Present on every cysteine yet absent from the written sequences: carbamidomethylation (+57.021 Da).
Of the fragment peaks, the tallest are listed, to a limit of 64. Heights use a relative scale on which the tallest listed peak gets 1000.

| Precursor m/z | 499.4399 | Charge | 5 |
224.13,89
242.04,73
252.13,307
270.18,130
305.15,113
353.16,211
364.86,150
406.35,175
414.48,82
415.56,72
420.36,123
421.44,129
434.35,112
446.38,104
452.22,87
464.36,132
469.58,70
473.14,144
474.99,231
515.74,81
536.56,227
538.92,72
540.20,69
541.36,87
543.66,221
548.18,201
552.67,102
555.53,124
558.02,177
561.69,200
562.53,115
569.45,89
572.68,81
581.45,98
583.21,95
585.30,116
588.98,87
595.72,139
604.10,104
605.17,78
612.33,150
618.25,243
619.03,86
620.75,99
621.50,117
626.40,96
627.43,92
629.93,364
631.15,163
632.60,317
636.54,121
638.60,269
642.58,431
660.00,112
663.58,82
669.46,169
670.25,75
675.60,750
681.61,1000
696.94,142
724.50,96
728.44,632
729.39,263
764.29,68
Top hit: HNTVEQLHYIPGHHTCYTASK [high]
Chemical formula: C109H161N33O33S
Theoretical neutral mass: 2492.1655 Da
Explained intensity: 27%
Bond coverage: 8 of 20
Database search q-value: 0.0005
Matched peaks: 224.13 = a2; 252.13 = b2; 305.15 = y3; 353.16 = b3; 406.35 = y4; 452.22 = b4; 569.45 = y5; 581.45 = y10 2+ or b5; 629.93 = y11 2+; 642.58 = b16 3+; 681.61 = y17 3+; 764.29 = b13 2+

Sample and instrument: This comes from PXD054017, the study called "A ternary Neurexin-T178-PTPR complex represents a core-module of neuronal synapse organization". Organisms in this study: Mus musculus and Rattus norvegicus. Experimental condition: material: brain membrane fraction; treatment: affinity purification with anti-RTN4R; method: Orbitrap Elite, CID top10. Protease used: trypsin. Fragments were measured at unit resolution, so match them within 0.5 m/z.